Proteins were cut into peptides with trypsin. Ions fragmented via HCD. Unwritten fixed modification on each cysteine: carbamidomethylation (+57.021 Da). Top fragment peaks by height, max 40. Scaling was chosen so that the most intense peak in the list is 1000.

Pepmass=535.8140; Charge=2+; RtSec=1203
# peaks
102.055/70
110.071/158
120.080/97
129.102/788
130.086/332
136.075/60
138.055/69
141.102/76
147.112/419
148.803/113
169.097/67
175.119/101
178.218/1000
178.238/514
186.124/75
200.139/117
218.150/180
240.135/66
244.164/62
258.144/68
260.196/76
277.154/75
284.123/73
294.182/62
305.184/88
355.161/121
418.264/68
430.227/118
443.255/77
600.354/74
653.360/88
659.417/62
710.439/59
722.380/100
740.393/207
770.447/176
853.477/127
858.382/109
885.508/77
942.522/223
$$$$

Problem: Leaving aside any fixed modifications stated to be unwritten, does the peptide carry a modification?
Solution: No modifications to list.

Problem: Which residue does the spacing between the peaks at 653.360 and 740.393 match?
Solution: Observed 87.033, residue mass 87.032, matched to serine (S).

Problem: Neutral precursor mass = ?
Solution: 1069.613 Da, where the mass equals 2 times (m/z − 1.00728).

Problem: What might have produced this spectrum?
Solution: KGPEQISIAK, probability 99%

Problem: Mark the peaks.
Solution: 129.10 y1-H2O, 147.11 y1, 130.09 y1-NH3, 942.52 y9, 740.39 b7, 218.15 y2, 770.45 y7-H2O, 853.48 b8, 355.16 int(PEQ), 200.14 y2-H2O, 722.38 b7-H2O, 653.36 b6, 443.26 y8++, 885.51 y8, 186.12 b2, 284.12 int(GPE), 102.06 imm(E), 418.26 y4, 169.10 b2-NH3, 659.42 y6